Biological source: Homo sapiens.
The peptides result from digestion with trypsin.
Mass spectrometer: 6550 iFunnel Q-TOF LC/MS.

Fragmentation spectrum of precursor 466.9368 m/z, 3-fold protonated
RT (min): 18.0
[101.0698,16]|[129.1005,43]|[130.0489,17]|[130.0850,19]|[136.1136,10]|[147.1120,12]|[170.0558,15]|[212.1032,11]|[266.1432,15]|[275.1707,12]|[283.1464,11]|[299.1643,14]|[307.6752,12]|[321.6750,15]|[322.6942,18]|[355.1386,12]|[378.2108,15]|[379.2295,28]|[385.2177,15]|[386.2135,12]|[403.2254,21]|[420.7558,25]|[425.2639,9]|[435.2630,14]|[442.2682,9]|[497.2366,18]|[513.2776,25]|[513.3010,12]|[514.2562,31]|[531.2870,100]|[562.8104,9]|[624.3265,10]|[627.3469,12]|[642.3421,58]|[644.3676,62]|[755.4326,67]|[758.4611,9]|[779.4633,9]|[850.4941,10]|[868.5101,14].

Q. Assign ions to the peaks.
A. y1 +K at 147.11, y2 +Q at 275.17, y3 +Q at 403.23, y4 +Q at 531.29, y4 2+ at 266.14, y5 +L at 644.37, y6 2+ +L at 379.23, b4 at 442.27, b5 +A at 513.30, b6 +E at 642.34, b6 2+ at 321.68, b7 +L at 755.43, b8 +L at 868.51, b10 2+ +QQ at 562.81, y1-H2O at 129.10, y1-NH3 at 130.09, y3-H2O at 385.22, y4-H2O at 513.28, y4-NH3 at 514.26, y5-NH3 at 627.35, b6-H2O at 624.33, b8-H2O at 850.49, Q immonium at 101.07

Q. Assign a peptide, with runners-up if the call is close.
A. LKAEAELLQQQK
Match confidence: high
Alternatives: nothing close

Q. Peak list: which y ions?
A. y1, y2, y3, y4, y5 and y6.

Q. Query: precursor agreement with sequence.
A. The calculated m/z equals 466.9366; accordingly, the error equals +0.5 ppm.

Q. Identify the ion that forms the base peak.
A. The signal at m/z 531.2870 corresponds to y4, namely the last 4 residues (QQQK), charge 1+.